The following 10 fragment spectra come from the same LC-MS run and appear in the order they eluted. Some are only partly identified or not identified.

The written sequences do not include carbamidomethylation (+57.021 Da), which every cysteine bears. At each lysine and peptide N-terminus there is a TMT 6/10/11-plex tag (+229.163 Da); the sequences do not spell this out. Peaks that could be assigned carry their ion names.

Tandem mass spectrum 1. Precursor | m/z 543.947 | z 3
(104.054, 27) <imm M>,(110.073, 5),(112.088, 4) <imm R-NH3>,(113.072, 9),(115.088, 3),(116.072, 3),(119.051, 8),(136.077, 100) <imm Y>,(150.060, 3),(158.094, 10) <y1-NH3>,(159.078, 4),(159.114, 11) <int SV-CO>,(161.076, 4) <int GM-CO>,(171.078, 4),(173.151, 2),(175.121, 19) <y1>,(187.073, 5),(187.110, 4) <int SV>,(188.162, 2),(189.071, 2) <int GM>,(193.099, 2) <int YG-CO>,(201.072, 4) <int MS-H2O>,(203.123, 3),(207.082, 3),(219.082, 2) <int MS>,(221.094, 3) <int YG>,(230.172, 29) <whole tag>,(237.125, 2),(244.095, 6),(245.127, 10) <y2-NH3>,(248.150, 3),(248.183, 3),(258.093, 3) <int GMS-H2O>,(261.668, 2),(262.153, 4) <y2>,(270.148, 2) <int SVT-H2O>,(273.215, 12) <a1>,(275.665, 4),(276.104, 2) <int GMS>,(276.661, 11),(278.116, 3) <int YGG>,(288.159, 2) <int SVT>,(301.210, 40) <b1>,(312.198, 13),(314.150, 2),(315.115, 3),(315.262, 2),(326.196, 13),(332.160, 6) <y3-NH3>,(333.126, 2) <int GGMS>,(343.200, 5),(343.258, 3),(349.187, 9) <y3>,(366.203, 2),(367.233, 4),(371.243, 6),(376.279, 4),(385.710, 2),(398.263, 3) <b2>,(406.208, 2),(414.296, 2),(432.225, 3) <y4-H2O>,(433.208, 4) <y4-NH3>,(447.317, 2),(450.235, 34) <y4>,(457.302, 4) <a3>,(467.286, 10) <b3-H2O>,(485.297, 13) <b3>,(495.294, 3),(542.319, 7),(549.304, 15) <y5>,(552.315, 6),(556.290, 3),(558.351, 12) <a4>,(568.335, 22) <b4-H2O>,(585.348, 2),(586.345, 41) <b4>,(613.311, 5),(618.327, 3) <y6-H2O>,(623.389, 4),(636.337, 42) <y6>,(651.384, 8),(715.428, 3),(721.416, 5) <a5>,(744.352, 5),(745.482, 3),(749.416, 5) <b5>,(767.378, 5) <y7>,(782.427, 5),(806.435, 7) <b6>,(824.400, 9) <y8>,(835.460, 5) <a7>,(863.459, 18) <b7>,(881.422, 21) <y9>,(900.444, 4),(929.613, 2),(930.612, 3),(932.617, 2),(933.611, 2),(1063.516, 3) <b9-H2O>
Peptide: APSTYGGMSVTSSR
Certainty: firm, 99%
Modified residues: only the fixed ones; Formula: C65[13C]4H113N18[15N]O24S; Stretches of unproven order: none

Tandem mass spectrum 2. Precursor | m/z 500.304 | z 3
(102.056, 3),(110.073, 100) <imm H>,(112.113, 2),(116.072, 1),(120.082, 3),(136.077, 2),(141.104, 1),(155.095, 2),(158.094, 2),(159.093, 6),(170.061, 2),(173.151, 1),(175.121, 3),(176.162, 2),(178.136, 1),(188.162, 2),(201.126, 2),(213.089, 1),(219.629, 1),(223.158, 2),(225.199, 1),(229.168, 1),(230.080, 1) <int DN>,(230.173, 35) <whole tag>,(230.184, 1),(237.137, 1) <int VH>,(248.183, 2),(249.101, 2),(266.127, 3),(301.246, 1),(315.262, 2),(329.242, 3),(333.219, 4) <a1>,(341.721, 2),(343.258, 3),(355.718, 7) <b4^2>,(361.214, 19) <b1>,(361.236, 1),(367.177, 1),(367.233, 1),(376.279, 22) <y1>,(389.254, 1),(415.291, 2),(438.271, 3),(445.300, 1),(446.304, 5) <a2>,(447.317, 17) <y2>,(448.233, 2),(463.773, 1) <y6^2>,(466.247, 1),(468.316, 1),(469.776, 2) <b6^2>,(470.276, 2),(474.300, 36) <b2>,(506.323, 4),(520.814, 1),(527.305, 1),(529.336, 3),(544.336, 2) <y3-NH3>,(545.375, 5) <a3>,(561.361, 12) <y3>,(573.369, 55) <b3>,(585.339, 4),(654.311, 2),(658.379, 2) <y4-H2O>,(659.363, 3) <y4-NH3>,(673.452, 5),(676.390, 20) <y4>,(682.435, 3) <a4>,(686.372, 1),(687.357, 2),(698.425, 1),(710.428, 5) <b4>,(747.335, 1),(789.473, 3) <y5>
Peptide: MIVHIDNAK
Certainty: firm, 99%
Modified residues: only the fixed ones; Formula: C61[13C]8H117N15[15N]2O17S; Stretches of unproven order: none

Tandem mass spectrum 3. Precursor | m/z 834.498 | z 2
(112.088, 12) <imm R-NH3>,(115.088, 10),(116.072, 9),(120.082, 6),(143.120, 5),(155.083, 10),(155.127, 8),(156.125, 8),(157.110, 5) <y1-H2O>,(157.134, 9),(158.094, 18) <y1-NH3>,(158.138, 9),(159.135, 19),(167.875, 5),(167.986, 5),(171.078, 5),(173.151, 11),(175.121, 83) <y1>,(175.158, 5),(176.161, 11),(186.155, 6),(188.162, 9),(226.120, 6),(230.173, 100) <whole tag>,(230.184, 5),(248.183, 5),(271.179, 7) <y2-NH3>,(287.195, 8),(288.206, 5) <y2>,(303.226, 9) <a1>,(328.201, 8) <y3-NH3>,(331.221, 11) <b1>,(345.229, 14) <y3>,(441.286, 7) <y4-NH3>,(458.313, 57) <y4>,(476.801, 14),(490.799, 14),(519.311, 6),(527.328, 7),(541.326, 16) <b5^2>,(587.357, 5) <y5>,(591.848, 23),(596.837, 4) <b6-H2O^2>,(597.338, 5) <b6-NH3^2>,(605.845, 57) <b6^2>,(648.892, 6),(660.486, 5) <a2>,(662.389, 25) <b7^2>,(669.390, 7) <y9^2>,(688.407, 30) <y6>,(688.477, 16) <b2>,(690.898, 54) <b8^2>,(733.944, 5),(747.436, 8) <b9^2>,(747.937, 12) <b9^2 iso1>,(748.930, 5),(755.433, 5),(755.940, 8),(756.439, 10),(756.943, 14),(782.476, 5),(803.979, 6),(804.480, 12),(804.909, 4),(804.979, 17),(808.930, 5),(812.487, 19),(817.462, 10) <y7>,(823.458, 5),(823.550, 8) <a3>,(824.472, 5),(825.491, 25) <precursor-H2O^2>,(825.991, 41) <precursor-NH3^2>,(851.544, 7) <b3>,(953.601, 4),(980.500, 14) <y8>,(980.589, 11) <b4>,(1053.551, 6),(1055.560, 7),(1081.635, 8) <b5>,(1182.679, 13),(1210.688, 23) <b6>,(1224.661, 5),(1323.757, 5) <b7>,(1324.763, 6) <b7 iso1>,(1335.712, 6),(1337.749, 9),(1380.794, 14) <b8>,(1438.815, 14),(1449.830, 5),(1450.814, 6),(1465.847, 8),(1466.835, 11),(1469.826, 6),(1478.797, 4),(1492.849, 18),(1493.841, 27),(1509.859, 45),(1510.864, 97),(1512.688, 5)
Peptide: TKYETELGLR
Certainty: firm, 99%
Modified residues: only the fixed ones; Formula: C69[13C]8H128N16[15N]2O22; Stretches of unproven order: none

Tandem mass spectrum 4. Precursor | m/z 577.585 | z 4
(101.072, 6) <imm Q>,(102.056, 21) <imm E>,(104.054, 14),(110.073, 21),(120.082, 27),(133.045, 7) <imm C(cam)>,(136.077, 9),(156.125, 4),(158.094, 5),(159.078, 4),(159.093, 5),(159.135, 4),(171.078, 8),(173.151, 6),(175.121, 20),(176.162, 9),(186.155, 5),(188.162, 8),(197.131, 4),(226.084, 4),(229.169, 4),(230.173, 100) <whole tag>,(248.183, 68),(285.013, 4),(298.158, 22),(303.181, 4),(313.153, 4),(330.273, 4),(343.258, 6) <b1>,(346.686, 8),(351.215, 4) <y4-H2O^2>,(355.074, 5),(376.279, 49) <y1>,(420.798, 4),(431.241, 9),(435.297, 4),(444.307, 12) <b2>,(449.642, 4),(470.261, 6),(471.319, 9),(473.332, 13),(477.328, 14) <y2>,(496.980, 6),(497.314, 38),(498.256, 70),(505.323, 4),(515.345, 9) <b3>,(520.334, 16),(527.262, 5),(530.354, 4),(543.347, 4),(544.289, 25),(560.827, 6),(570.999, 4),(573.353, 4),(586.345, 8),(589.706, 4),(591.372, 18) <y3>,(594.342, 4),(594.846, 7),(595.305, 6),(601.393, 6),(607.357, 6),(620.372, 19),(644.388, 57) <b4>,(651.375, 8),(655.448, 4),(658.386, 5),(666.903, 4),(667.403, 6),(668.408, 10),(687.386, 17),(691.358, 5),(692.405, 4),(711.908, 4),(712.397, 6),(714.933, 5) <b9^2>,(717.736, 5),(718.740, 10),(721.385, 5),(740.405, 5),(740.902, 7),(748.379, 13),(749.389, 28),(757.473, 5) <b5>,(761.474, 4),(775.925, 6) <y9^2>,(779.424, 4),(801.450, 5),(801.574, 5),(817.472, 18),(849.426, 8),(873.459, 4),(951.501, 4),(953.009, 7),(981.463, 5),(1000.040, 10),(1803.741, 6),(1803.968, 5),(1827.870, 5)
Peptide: LTAEIENAKCQNTK
Certainty: firm, 99%
Modified residues: only the fixed ones; Formula: C90[13C]12H174N23[15N]3O31S; Stretches of unproven order: E6-K9, C10-Q11

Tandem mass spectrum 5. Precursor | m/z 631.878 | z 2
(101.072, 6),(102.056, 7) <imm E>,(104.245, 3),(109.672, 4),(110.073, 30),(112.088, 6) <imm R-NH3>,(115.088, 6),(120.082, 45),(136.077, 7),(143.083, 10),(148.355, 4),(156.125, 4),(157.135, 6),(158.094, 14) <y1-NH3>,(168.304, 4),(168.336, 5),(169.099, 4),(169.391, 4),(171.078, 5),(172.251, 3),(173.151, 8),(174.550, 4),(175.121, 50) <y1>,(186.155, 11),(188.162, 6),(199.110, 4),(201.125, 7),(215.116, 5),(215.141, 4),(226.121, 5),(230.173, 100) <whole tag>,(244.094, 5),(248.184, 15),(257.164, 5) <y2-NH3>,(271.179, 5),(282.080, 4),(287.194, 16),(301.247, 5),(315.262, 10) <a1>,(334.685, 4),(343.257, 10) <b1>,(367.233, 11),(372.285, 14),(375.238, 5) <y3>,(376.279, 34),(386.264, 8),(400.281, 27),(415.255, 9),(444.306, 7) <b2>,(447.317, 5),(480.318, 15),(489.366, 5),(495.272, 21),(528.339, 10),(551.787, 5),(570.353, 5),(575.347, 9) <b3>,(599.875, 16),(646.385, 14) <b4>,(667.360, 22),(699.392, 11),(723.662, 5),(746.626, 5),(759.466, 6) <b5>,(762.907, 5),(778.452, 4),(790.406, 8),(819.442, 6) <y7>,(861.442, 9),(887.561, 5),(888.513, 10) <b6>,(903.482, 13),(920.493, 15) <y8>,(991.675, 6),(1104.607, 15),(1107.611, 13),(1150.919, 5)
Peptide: ITMAIETVR
Certainty: firm, 99%
Modified residues: only the fixed ones; Formula: C52[13C]4H100N13[15N]O16S; Stretches of unproven order: T7-V8

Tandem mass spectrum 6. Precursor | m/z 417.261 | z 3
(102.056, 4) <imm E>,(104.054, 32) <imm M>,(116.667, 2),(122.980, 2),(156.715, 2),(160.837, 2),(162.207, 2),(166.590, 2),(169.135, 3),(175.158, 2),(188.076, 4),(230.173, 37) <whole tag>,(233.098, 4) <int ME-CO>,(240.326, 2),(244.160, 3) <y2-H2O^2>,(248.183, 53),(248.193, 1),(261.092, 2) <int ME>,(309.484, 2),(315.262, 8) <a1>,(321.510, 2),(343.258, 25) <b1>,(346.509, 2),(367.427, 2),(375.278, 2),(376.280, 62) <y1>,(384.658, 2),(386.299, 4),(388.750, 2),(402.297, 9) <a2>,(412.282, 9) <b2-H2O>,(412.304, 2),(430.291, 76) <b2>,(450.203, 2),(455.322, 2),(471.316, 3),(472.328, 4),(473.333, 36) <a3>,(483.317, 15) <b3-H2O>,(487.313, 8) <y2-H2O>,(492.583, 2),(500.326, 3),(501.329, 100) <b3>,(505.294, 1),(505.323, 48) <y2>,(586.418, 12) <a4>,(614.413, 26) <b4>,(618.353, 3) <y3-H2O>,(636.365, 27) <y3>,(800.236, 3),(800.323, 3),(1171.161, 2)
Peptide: LSAIMEK
Certainty: firm, 99%
Modified residues: only the fixed ones; Formula: C50[13C]8H102N10[15N]2O15S; Stretches of unproven order: none

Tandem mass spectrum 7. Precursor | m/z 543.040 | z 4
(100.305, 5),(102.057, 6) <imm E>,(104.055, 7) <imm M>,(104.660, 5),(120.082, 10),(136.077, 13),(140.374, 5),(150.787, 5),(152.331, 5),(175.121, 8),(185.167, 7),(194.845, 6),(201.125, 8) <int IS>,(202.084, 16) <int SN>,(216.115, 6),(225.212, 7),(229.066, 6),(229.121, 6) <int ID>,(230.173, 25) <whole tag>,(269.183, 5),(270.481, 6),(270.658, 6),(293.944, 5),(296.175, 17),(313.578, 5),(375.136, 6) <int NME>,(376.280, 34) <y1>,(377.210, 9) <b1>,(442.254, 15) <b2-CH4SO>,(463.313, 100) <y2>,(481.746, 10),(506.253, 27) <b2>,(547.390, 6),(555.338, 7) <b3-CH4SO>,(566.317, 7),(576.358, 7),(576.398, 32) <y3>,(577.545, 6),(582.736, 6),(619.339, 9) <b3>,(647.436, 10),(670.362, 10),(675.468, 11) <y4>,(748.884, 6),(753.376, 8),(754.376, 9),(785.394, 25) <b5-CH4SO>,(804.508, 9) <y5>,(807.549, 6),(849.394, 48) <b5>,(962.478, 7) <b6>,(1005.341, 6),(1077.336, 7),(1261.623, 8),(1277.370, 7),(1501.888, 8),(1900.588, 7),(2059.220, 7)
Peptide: M(ox)EIDDLASNMEVISK
Certainty: firm, 99%
Modified residues: oxidation on M1; Formula: C86[13C]8H159N19[15N]2O32S2; Stretches of unproven order: A7-M10

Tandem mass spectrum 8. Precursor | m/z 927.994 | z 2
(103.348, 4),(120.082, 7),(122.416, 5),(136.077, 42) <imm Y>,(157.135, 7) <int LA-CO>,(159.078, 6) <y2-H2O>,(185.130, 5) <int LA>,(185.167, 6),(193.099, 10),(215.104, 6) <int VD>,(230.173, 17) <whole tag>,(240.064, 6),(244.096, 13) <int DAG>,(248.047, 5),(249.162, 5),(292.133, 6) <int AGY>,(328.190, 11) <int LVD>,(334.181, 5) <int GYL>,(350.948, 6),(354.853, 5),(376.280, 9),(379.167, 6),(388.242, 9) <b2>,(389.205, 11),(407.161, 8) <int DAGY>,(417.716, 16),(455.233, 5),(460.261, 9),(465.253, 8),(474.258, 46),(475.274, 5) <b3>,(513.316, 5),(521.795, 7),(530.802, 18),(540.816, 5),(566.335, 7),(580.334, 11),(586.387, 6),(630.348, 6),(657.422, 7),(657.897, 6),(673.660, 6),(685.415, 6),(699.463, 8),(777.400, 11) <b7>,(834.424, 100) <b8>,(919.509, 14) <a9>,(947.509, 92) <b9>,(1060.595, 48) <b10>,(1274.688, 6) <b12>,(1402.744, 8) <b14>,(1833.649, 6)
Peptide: SASTSGGGILVDAGYLAS
Certainty: good, 90%
Modified residues: only the fixed ones; Formula: C77[13C]4H132N19[15N]O29; Stretches of unproven order: S1-A2, T4-G7, V11-D12, A13-G14, Y15-S18

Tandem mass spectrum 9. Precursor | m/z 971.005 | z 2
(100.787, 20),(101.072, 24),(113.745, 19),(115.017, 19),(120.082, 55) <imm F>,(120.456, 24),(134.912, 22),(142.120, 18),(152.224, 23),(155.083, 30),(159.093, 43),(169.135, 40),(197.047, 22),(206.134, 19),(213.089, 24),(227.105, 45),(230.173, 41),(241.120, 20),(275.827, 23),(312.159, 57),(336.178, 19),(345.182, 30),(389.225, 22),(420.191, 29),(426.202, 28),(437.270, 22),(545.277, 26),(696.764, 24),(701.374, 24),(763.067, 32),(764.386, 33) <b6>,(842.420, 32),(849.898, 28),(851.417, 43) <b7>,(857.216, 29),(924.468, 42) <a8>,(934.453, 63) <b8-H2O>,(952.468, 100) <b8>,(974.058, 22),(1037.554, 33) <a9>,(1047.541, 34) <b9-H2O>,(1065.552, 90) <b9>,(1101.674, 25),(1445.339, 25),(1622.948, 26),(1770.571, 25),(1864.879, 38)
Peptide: SGMTTGSTLPVDGGFLAT
Certainty: tentative, 60%

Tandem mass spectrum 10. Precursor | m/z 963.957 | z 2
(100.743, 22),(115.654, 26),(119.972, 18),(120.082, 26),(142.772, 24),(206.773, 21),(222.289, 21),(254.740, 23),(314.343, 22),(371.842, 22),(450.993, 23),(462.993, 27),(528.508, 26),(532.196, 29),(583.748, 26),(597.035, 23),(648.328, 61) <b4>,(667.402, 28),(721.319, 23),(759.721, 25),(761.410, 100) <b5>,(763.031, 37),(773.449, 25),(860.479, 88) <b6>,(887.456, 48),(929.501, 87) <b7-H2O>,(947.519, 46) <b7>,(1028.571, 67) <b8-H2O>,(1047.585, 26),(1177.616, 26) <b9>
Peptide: AMESLVSVMTDEEGAE
Certainty: good, 90%
Modified residues: only the fixed ones; Formula: C76[13C]4H132N17[15N]O32S2; Stretches of unproven order: A1-S4, V8-M9, T10-E16

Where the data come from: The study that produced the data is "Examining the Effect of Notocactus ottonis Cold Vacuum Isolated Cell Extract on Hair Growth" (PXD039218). Cleaved with trypsin. Spectra were acquired by HCD fragmentation; the instrument was Q Exactive.